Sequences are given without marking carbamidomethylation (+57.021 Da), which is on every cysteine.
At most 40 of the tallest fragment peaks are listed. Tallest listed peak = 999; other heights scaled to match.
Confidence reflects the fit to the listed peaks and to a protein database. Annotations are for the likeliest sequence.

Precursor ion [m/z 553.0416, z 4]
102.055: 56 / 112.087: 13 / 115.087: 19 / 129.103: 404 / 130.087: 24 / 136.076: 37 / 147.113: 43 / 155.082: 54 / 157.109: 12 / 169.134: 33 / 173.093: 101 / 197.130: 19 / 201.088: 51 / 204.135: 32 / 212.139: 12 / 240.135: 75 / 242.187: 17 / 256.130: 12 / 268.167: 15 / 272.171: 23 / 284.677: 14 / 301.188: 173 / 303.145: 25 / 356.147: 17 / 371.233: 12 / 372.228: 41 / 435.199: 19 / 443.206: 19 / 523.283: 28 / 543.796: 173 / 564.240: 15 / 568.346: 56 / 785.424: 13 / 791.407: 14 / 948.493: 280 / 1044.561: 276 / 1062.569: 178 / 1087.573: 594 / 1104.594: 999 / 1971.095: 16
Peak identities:
  147.113 y1
  204.135 y2
  301.188 y3
  372.228 y4
  568.346 y6
  284.677 y6 2+
  201.088 b2
  129.103 y1-H2O
  130.087 y1-NH3
  173.093 a2
  102.055 immonium E
Peptide call: AEEKKPEETSPGTEKPVAPGK
ID confidence: probable
Next best: none found
Calculated monoisotopic mass: 2208.1274 Da | Precursor mass error: +4.5 ppm | Share of listed intensity explained: 25% | Bonds covered: 6 of 20 | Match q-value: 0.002 | Residues the ladder does not order: A1-E2, E3-K15, P16-V17

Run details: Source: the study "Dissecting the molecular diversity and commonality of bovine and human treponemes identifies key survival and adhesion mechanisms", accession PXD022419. The sample: material: cell pellet. Protein cleavage by trypsin. Tandem mass spectra were obtained on Q Exactive.